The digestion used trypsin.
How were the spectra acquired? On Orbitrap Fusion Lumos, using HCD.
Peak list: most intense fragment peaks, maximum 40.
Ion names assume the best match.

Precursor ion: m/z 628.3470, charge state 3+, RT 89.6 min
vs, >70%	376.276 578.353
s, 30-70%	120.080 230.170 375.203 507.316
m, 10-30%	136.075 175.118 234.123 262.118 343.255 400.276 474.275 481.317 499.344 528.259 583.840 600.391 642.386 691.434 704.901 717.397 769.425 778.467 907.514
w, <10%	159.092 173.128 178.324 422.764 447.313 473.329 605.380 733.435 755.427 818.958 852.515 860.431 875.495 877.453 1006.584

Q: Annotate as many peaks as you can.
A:
| m/z | ion |
|---|---|
| 376.276 | y1 +K[TMT6plex] |
| 507.316 | y2 +M |
| 578.353 | y3 +A |
| 691.434 | y4 +I |
| 778.467 | y5 +S |
| 907.514 | y6 +E |
| 1006.584 | y7 +V |
| 262.118 | b2 +NF |
| 375.203 | b3 +L |
| 474.275 | b4 +V |
| 877.453 | b8 |
| 860.431 | b8-NH3 |
| 234.123 | a2 |
| 120.080 | immonium F |
| 230.170 | whole tag |

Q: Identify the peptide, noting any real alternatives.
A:
#1 NFLVFQGAVESIAMK[TMT6plex], 0.99

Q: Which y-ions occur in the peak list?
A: y1, y2, y3, y4, y5, y6 and y7.

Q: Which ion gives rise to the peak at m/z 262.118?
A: At m/z 262.118: b2, corresponding to the first 2 residues (NF), charge 1+.